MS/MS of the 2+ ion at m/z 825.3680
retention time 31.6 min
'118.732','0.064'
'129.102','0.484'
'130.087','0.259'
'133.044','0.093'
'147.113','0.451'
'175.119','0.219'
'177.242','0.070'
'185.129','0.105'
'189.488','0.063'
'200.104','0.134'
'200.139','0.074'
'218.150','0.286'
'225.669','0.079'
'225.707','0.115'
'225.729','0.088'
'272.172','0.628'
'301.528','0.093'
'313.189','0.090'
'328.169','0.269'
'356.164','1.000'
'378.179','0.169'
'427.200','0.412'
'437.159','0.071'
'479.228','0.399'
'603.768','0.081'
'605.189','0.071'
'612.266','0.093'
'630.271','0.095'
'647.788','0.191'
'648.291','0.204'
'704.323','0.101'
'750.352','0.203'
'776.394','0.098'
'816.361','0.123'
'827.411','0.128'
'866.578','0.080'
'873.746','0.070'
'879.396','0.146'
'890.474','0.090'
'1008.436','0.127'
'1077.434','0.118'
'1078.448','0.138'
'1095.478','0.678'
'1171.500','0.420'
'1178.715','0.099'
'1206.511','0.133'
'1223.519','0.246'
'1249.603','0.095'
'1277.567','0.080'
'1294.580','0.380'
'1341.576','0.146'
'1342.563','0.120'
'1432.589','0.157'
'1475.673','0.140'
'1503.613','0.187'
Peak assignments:
y1 147.113
y2 218.150
y3 378.179
y4 479.228
y6 750.352
y7 879.396
y8 1008.436
y9 1095.478
y10 1223.519
y10 2+ 612.266
y11 1294.580
y11 2+ 647.788
y12 2+ 704.323
b3 356.164
b4 427.200
b10 1171.500
b12 1432.589
b13 1503.613
y1-H2O 129.102
y1-NH3 130.087
y2-H2O 200.139
y9-NH3 1078.448
y10-NH3 1206.511
a3 328.169
precursor-H2O 2+ 816.361
int(IA) 185.129
int(AQ) 200.104
int(IAQ) 313.189
immonium C(cam) 133.044
y11 2+ isotope 648.291
Sequences that fit:
- C[+39.9949]VIAQSEERDTC[+57.0215]AK (more likely than not)
Measured neutral mass: 1648.721 Da

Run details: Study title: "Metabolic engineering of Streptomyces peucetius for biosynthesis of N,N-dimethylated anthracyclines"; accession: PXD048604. Species sampled: Streptomyces peucetius subsp. caesius. The proteins were cleaved with trypsin. Instrument used: Q Exactive HF. Fragmentation used: HCD.